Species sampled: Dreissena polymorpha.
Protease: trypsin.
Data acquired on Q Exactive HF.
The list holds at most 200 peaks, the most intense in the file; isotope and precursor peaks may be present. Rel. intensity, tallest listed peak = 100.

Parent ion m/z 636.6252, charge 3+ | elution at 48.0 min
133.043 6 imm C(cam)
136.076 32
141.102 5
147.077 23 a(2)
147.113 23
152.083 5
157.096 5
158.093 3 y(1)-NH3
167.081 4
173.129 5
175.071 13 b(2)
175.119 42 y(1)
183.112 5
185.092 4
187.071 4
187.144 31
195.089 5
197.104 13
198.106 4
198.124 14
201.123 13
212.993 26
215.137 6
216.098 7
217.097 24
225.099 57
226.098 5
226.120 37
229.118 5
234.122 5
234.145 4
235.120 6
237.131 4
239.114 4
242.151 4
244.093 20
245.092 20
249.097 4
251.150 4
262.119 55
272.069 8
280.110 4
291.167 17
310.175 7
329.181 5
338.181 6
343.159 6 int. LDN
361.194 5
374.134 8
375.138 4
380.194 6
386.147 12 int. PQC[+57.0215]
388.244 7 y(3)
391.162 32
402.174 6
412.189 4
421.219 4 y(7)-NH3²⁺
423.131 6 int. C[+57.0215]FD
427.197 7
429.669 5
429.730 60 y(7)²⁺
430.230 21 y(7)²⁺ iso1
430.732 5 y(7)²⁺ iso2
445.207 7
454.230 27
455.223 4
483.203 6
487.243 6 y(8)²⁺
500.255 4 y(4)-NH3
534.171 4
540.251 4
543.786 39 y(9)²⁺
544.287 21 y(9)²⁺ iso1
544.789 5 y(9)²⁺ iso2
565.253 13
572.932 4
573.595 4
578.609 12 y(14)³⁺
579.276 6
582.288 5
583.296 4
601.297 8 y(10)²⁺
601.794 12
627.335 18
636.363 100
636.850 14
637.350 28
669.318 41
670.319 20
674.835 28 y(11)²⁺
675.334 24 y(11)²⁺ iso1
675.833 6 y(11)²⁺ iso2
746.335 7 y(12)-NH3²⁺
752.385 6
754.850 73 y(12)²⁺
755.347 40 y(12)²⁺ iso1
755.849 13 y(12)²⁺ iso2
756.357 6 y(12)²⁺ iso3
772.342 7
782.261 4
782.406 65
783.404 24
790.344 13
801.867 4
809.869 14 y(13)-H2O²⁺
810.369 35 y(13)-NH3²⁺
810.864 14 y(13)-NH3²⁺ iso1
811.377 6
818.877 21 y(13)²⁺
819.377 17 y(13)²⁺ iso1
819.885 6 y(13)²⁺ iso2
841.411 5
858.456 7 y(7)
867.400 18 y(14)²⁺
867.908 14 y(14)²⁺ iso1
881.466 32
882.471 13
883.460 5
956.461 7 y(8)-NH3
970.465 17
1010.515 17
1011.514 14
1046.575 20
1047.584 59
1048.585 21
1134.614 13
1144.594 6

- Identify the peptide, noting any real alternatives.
  * SSPQC[+57.0215]FDLDNNLEGRR (99%)